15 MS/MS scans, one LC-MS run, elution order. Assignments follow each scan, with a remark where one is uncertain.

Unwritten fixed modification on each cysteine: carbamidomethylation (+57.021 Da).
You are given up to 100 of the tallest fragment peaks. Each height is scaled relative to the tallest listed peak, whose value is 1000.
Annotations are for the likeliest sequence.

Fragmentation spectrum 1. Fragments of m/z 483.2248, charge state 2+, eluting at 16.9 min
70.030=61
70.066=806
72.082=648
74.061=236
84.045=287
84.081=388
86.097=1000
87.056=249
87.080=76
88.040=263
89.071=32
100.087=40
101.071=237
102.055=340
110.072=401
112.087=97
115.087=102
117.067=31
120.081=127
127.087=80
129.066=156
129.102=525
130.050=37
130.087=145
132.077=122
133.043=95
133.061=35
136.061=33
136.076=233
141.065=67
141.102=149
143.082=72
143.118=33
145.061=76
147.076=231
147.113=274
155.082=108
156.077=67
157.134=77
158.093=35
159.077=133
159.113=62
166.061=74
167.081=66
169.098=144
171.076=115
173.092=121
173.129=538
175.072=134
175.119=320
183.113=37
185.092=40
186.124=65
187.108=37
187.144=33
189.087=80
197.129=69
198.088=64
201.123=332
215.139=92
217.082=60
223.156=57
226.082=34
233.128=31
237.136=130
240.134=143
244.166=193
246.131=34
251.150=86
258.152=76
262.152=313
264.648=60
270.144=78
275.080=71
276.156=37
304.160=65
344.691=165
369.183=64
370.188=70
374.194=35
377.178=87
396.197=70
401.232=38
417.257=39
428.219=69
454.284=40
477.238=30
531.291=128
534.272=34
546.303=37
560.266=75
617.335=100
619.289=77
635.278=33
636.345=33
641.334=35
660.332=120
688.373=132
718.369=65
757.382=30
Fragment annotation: none made
Putative peptide: unidentified
Neutral mass: 964.435 Da

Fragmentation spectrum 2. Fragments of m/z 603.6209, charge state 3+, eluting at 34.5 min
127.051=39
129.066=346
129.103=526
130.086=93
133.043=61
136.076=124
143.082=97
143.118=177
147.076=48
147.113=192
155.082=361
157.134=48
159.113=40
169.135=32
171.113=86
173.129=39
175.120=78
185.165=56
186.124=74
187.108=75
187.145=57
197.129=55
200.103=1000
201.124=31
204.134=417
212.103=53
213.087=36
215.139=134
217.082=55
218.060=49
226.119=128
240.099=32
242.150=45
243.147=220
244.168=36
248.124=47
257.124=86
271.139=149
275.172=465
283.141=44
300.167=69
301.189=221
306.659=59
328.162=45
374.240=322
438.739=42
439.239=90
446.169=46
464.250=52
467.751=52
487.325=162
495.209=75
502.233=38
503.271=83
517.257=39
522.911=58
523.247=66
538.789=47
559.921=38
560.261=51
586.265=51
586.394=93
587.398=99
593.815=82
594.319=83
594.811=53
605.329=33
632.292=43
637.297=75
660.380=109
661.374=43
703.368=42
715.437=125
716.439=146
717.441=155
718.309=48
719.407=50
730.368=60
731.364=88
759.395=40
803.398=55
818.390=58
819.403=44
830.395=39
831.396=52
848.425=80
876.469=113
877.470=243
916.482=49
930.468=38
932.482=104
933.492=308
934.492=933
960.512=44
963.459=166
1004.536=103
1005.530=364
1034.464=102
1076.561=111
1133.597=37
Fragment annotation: 129.10 y(1)-H2O, 130.09 y(1)-NH3, 133.04 C(cam) immonium, 136.08 Y immonium, 147.11 y(1), 186.12 y(2)-H2O, 187.11 y(2)-NH3, 204.13 y(2), 215.14 a(2), 301.19 y(3), 464.25 y(4), 522.91 y(13)+++, 523.25 y(13)+++ M+1
Putative peptide: IEHCSFCSKPVYPGK (medium)
Neutral mass: 1807.841 Da

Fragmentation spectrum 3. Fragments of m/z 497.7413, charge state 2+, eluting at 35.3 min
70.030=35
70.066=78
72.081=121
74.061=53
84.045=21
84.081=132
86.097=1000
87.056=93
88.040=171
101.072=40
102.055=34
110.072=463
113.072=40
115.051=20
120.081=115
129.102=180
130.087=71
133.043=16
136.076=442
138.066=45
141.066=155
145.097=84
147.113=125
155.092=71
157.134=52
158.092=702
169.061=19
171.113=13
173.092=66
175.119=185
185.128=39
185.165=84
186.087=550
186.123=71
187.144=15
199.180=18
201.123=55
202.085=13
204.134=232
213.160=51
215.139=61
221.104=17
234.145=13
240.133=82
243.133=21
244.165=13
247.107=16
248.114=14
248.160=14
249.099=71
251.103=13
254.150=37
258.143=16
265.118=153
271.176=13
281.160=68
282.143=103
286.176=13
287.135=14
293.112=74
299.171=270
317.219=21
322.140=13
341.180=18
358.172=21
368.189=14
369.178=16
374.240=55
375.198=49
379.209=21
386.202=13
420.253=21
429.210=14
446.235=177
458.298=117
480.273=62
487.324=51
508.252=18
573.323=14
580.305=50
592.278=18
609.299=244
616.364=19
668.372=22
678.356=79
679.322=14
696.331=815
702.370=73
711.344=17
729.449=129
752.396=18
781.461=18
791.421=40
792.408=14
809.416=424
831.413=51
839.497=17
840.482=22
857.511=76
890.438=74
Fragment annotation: 70.07 P immonium, 74.06 T immonium, 84.05 E-H2O immonium, 84.08 K-NH3 immonium, 86.10 L/I immonium, 88.04 D immonium, 102.06 E immonium, 129.10 y(1)-H2O, 130.09 y(1)-NH3, 136.08 Y immonium, 147.11 y(1), 248.16 y(2), 265.12 a(2), 293.11 b(2), 458.30 y(4), 573.32 y(5), 702.37 y(6), 831.41 y(7)
Putative peptide: YEEDPLTK (fairly high)
Modifications: none
Monoisotopic mass: 993.4655 Da
Share of listed intensity explained: 29%
Protein's organism: Giardia intestinalis
Neutral mass: 993.468 Da
Probable co-eluting peptide: HQIELGLGK, 2+, precursor 497.79. Ions: 204.13 y(2), 317.22 y(3), 374.24 y(4), 379.21 b(3), 487.32 y(5), 508.25 b(4), 616.36 y(6), 678.36 b(6), 729.45 y(7), 857.51 y(8)

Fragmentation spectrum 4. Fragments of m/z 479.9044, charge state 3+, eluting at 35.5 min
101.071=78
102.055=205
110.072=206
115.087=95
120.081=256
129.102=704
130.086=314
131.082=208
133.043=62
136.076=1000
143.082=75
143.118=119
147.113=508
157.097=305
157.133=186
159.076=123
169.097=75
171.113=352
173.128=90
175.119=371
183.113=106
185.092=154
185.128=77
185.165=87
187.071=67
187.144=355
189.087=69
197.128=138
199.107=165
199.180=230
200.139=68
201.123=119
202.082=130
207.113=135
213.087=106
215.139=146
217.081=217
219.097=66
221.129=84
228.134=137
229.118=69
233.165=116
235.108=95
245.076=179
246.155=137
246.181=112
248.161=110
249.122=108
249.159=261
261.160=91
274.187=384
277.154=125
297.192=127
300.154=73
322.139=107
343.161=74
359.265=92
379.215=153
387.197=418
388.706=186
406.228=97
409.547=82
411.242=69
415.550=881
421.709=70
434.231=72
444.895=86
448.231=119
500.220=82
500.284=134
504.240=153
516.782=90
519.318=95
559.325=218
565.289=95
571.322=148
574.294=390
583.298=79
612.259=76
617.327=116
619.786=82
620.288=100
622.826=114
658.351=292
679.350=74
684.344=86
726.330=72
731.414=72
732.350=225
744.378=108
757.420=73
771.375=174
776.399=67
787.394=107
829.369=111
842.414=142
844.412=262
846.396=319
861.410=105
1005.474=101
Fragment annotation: none made
Putative peptide: not identified
Neutral mass: 1436.691 Da

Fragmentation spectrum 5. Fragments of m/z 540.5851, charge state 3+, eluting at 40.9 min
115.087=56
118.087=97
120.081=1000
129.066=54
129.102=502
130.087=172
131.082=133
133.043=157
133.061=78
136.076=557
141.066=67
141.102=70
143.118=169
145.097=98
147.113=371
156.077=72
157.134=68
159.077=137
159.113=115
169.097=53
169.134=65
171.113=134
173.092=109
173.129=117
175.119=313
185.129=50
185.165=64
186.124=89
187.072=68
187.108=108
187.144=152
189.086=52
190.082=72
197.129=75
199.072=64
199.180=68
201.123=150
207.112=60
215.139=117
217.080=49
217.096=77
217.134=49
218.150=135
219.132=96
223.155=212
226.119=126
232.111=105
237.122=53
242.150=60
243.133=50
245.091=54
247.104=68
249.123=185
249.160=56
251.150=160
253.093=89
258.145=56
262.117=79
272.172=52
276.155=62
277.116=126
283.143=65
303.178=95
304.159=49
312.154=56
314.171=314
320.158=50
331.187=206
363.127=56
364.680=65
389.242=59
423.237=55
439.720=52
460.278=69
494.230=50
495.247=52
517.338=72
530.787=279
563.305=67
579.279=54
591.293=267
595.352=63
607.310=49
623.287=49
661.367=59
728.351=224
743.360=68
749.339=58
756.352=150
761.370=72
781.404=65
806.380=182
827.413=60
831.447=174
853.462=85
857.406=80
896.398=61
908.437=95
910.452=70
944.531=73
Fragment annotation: 120.08 F immonium, 133.04 C(cam) immonium, 175.12 y(1), 245.09 b(2)-NH3, 262.12 b(2), 364.68 y(6)++, 494.23 y(4), 579.28 y(10)++, 591.29 y(5), 728.35 y(6), 827.41 y(7)
Putative peptide: FNNSGCLVHPMTSR (fairly high)
Modifications: only the fixed ones
Monoisotopic mass: 1618.7344 Da
Share of listed intensity explained: 20%
Protein's organism: Giardia intestinalis
Neutral mass: 1618.733 Da

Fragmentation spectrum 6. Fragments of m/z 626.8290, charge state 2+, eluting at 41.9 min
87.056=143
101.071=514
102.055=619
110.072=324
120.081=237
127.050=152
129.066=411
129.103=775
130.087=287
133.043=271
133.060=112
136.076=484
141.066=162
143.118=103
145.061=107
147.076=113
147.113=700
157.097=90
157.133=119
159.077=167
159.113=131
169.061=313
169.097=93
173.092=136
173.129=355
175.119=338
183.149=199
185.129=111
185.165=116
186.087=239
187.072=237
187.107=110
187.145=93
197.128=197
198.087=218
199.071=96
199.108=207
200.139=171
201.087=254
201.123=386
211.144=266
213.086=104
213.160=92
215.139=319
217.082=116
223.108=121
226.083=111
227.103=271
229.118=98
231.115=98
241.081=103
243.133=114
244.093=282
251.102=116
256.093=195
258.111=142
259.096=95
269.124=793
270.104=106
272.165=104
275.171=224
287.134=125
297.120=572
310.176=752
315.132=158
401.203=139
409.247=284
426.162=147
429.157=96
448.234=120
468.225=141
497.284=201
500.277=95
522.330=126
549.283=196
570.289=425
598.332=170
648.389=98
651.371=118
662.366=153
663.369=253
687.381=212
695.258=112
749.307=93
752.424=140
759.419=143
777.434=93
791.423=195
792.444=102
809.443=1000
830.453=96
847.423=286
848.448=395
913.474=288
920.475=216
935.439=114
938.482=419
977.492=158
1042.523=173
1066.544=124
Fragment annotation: 101.07 Q immonium, 102.06 E immonium, 175.12 y(1), 183.15 a(2), 211.14 b(2), 448.23 y(8)-H2O++, 497.28 y(4), 570.29 y(10)++, 598.33 y(5), 913.47 y(8), 1042.52 y(9)
Putative peptide: IPESDLTPQPR (medium)
Neutral mass: 1251.643 Da

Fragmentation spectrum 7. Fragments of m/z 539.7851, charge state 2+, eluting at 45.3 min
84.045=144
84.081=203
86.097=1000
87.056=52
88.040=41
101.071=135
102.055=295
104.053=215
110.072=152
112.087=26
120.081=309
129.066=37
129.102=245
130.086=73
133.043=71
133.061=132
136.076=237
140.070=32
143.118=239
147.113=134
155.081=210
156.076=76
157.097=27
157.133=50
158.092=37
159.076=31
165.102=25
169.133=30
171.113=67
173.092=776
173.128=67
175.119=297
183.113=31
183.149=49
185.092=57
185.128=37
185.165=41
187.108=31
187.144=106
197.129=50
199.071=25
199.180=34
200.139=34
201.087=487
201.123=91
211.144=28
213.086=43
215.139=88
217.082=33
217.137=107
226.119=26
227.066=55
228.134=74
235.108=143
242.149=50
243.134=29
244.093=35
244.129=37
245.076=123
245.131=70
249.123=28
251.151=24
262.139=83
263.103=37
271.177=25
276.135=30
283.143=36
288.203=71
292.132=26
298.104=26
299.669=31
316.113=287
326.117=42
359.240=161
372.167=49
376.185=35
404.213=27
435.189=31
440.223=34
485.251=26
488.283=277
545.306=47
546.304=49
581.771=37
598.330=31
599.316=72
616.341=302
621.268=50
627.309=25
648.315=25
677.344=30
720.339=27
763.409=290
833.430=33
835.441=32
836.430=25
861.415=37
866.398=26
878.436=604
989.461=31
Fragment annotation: none made
Putative peptide: none found
Neutral mass: 1077.556 Da

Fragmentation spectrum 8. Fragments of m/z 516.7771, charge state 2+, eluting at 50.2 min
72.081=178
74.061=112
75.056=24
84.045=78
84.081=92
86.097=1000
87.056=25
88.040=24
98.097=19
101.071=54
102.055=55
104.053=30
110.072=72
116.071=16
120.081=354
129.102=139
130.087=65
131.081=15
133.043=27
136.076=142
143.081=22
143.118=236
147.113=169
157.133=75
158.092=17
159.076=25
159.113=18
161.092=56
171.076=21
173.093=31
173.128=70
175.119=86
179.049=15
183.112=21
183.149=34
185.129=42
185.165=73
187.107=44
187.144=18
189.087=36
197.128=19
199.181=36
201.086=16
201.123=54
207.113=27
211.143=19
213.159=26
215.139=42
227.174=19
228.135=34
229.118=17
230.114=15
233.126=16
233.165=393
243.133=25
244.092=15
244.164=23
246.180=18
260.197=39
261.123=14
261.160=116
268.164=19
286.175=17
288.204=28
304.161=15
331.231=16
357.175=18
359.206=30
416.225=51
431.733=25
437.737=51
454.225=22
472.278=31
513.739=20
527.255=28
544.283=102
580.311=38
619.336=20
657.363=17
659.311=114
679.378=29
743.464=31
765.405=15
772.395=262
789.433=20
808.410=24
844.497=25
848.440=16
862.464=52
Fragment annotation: 84.05 Q-NH3 immonium, 86.10 L/I immonium, 88.04 D immonium, 101.07 Q immonium, 120.08 F immonium, 158.09 y(1)-NH3, 175.12 y(1), 199.18 internal IL-CO, 201.12 internal LD-CO, 227.17 internal IL, 229.12 internal LD, 233.17 a(2), 244.09 internal DQ, 261.16 b(2), 357.18 internal LDQ, 359.21 y(3), 416.23 y(4), 527.26 y(5)-NH3, 544.28 y(5), 659.31 y(6), 772.40 y(7)
Putative peptide: FILDQGPSR (fairly high)
Modifications: none
Monoisotopic mass: 1031.5400 Da
Share of listed intensity explained: 50%
Protein's organism: Giardia intestinalis
Neutral mass: 1031.540 Da

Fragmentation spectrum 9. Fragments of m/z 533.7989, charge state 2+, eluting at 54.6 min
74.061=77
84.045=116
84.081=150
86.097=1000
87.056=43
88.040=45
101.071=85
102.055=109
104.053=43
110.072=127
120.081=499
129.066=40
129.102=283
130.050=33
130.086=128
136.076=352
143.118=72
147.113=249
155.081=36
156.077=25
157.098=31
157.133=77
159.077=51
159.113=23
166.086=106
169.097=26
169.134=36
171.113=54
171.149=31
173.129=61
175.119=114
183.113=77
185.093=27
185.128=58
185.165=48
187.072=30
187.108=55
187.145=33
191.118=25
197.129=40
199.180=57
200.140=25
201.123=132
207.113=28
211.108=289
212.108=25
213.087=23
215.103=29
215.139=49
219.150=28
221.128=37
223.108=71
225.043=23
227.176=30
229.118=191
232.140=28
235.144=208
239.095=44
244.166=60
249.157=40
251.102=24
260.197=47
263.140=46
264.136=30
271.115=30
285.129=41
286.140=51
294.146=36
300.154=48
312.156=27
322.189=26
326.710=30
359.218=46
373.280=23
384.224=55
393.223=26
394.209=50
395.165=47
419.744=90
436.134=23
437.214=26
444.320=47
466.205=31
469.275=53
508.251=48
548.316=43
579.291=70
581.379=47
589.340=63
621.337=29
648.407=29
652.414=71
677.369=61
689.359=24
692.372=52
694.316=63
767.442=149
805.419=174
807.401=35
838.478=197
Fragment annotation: 84.05 E-H2O immonium, 84.08 K-NH3 immonium, 86.10 L/I immonium, 88.04 D immonium, 101.07 a(1), 102.06 E immonium, 110.07 H immonium, 129.10 y(1)-H2O, 130.09 y(1)-NH3, 147.11 y(1), 260.20 y(2), 322.19 internal HLA, 444.32 y(4), 581.38 y(5), 807.40 b(7)
Putative peptide: QLDEHLALK (very low)
Neutral mass: 1065.583 Da

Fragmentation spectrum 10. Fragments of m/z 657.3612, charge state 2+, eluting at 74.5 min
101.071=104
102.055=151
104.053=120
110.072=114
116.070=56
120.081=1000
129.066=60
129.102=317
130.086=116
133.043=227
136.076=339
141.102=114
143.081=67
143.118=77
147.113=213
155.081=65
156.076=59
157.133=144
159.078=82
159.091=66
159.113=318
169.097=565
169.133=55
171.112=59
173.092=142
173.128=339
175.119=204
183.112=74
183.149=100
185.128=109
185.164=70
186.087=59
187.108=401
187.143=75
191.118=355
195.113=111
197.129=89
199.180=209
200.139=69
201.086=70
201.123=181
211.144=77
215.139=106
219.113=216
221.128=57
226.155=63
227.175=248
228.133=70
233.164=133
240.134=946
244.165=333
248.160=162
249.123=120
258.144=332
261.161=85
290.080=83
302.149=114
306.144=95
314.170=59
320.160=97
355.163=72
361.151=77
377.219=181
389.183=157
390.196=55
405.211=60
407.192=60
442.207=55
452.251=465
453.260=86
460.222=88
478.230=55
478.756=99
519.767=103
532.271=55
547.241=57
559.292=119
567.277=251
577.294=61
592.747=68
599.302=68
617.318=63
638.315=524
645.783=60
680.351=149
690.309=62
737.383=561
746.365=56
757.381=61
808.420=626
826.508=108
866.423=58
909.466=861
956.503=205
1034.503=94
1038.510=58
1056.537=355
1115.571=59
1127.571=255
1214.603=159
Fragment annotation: 101.07 Q immonium, 102.06 E immonium, 104.05 M immonium, 129.10 y(1)-H2O, 130.09 y(1)-NH3, 147.11 y(1), 199.18 a(2), 227.18 b(2), 390.20 y(3), 478.76 y(9)++, 617.32 y(6), 746.37 y(7), 956.50 y(9)
Putative peptide: LLMPLEGGLQDK (medium)
Neutral mass: 1312.708 Da

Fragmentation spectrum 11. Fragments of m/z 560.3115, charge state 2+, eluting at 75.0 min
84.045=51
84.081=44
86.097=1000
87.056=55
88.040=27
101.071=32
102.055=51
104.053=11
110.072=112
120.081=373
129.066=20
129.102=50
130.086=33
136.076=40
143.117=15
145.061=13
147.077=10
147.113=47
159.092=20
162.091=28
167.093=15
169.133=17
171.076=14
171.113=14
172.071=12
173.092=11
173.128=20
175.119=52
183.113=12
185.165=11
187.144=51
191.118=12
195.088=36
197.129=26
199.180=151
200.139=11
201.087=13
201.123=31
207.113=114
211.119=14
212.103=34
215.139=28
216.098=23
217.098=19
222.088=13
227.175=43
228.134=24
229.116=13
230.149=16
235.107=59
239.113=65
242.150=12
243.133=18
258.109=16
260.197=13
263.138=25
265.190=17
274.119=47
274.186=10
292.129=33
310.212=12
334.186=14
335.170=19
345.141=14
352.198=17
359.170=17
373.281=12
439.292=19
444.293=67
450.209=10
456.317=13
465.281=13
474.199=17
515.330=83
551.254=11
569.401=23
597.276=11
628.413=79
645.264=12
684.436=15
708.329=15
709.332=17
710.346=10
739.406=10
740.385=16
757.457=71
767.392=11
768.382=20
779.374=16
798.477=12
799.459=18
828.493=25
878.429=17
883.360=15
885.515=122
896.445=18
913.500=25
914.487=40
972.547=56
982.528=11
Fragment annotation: none made
Putative peptide: no confident match
Neutral mass: 1118.608 Da

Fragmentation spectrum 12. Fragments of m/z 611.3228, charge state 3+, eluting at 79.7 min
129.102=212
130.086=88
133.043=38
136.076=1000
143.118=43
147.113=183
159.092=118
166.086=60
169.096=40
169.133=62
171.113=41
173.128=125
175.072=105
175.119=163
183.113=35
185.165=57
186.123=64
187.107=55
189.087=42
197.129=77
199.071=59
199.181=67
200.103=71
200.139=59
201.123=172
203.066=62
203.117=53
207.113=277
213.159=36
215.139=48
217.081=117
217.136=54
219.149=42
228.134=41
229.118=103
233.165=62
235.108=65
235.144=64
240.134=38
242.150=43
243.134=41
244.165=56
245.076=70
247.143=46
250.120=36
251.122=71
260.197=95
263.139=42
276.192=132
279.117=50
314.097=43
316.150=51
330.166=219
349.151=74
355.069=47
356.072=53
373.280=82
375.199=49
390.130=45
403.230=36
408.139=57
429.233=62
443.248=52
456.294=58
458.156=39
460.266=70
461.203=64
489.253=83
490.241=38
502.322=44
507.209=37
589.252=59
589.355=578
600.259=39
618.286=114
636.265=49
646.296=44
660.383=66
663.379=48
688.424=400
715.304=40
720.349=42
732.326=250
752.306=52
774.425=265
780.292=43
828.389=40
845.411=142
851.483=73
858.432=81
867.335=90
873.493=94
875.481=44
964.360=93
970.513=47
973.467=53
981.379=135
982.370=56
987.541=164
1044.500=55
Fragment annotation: 129.10 y(1)-H2O, 130.09 y(1)-NH3, 147.11 y(1), 197.13 b(2)-CH4SO, 260.20 y(2), 373.28 y(3), 600.26 b(5)-H2O, 618.29 b(5), 715.30 b(6)-NH3, 732.33 b(6), 828.39 b(7)-NH3, 845.41 b(7), 970.51 y(8)-NH3, 973.47 b(8), 987.54 y(8)
Putative peptide: M(ox)LEVENLQEM(ox)IPLLK (medium)
Neutral mass: 1830.947 Da

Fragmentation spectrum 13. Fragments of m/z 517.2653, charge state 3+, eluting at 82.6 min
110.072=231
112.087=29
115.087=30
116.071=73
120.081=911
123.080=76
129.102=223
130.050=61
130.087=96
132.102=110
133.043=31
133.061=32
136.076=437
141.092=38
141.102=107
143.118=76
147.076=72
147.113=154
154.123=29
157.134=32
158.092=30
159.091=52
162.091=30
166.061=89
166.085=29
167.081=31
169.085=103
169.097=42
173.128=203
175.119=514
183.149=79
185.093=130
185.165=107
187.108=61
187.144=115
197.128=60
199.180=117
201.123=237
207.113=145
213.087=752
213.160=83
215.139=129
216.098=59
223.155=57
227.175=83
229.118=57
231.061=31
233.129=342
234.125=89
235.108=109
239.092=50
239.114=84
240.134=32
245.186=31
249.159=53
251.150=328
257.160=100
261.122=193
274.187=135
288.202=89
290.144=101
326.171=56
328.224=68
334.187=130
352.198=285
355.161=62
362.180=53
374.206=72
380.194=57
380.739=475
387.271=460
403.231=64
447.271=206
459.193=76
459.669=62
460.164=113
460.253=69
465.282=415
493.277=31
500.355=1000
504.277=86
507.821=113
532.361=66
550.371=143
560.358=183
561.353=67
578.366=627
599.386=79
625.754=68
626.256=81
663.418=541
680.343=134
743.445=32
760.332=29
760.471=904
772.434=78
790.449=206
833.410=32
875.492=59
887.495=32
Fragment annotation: none made
Putative peptide: none found
Neutral mass: 1548.774 Da

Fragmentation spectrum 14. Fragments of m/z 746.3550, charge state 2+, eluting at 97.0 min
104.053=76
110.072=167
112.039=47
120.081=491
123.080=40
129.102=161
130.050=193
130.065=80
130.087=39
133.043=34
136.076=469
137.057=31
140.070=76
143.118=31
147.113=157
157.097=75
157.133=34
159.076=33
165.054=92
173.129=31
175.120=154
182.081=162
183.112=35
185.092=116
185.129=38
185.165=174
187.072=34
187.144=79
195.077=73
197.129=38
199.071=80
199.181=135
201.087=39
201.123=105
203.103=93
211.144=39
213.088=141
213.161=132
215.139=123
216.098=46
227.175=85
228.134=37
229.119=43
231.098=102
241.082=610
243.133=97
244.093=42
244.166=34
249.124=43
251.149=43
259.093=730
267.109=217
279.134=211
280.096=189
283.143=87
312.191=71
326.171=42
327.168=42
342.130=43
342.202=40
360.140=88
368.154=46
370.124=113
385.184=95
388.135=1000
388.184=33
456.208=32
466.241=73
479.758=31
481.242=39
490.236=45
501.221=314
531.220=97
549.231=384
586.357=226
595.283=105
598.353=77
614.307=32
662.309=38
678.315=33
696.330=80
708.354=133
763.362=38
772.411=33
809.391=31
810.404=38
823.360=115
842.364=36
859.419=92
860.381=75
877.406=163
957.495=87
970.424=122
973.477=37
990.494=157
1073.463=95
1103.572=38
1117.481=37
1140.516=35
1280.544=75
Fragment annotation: none made
Putative peptide: unknown
Neutral mass: 1490.695 Da

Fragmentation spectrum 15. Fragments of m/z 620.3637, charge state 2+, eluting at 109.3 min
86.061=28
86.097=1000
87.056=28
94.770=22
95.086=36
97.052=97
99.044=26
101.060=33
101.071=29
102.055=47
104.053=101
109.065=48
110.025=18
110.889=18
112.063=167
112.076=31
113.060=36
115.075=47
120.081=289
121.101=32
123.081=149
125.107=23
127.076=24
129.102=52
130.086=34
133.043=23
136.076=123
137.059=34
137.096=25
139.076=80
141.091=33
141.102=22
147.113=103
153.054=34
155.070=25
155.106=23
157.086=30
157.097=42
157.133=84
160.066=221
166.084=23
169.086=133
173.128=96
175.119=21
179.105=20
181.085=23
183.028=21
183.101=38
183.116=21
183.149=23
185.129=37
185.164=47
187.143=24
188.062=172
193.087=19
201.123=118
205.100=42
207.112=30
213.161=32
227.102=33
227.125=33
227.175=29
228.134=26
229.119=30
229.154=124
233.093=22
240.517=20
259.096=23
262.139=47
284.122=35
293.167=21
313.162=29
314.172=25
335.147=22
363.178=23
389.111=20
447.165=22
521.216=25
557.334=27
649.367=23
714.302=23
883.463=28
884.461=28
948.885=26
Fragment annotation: none made
Putative peptide: no peptide assigned
Neutral mass: 1238.713 Da

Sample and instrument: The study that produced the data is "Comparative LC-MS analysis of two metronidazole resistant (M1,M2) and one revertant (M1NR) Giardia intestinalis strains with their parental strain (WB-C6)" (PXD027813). The sample was prepared from Giardia lamblia ATCC 50803. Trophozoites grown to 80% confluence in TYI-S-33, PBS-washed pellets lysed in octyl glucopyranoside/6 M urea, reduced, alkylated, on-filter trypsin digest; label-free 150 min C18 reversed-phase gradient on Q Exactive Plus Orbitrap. The digesting enzyme was trypsin. Acquisition details: instrument Q Exactive Plus, fragmentation HCD.